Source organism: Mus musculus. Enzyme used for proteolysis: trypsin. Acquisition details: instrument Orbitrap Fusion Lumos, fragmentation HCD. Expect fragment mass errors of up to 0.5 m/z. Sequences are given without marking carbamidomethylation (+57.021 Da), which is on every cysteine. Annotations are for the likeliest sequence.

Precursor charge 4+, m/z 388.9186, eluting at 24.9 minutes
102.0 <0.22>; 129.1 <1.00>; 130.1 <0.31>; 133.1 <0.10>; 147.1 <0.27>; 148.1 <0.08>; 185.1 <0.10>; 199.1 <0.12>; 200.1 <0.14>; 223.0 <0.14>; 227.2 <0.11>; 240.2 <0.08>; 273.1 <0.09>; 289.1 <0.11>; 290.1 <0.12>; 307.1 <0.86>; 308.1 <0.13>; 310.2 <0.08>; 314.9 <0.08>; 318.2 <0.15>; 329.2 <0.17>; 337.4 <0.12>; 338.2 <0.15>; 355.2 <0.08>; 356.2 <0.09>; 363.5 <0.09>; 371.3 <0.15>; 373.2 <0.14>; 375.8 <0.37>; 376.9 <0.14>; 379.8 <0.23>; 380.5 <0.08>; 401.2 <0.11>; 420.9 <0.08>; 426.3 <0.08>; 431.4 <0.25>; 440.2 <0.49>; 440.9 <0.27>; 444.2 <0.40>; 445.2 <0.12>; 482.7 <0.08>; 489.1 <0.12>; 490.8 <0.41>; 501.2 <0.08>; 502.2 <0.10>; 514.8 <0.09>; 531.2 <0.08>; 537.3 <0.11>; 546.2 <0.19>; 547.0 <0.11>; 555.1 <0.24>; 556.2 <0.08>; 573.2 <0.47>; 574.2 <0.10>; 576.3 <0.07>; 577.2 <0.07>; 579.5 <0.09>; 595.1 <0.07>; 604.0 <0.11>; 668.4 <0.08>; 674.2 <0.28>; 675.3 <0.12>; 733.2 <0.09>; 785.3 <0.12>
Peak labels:
m/z 129.1: y1-H2O
m/z 147.1: y1
m/z 200.1: b2
m/z 289.1: y2-H2O
m/z 290.1: y2-NH3
m/z 307.1: y2
m/z 329.2: b3
m/z 375.8: y6^2+
m/z 426.3: b4-H2O
m/z 440.2: y7^2+
m/z 444.2: b4
m/z 445.2: b4 isotope
m/z 490.8: y8^2+
m/z 573.2: b5
m/z 574.2: b5 isotope
m/z 668.4: y11-H2O^2+
m/z 674.2: b6
m/z 675.3: b6 isotope
m/z 785.3: b7-H2O
Interpretation: AKEDETEDRGDCK
Estimated confidence: confident
Close rivals: none
Modified residues: only the fixed ones
Calculated mass: 1551.6471 Da
Precursor error: -1.2 ppm
Share of listed intensity explained: 51%
Cleavages seen: 8 of 12
Observed mass: 1551.645 Da
Residues the ladder does not order: A1-K2, D8-D11